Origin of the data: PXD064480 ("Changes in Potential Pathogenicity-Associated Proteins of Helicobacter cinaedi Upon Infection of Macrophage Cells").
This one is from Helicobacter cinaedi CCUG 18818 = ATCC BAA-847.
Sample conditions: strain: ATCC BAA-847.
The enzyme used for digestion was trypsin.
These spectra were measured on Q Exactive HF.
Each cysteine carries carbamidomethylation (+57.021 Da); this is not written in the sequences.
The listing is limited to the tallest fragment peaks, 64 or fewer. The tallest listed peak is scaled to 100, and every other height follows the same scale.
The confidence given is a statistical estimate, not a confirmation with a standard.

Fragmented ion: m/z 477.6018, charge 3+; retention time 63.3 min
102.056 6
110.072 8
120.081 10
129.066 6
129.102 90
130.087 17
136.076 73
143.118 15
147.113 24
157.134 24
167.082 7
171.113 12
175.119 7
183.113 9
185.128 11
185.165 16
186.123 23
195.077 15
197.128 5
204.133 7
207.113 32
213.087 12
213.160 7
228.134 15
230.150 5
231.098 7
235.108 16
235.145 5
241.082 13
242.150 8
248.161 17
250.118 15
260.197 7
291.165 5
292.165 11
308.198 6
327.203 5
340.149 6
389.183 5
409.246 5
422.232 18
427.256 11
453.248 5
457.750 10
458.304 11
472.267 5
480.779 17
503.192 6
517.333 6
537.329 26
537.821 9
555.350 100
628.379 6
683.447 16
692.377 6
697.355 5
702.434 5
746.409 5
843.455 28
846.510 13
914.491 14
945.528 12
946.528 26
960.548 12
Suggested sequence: EEVLNYKPPITK (firm, 99%)
Modified residues: none
Molecular formula: C66H107N15O20
Mass error: +1.3 ppm
Intensity explained: 50%
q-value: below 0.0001
From protein: Flagellar hook-length control protein-like C-terminal domain-containing protein (HCBAA847_1767, A0AAI8MK38)
Measured neutral mass: 1429.784 Da
Residues the ladder does not order: E1-V3, P9-I10
Peak identities:
| m/z | ion |
|---|---|
| 555.350 | y5 |
| 129.102 | y1-H2O |
| 136.076 | imm Y |
| 537.329 | y9++ |
| 147.113 | y1 |
| 480.779 | y8++ |
| 248.161 | y2 |
| 130.087 | y1-NH3 |
| 683.447 | y6 |
| 846.510 | y7 |
| 241.082 | b2-H2O |
| 960.548 | y8 |
| 458.304 | y4 |
| 231.098 | a2 |
| 340.149 | b3-H2O |
| 102.056 | a1 |
| 308.198 | internal-PPI |
| 409.246 | internal-PPIT |
| 327.203 | internal-VLN |
| 230.150 | y2-H2O |
| 472.267 | y8-NH3++ |
Probably co-isolated: YAIGIAPNDKELK (3+, m/z 477.93): b2 235.108, y2 260.197, y4 517.333, y6 746.409, y7 843.455, y8 914.491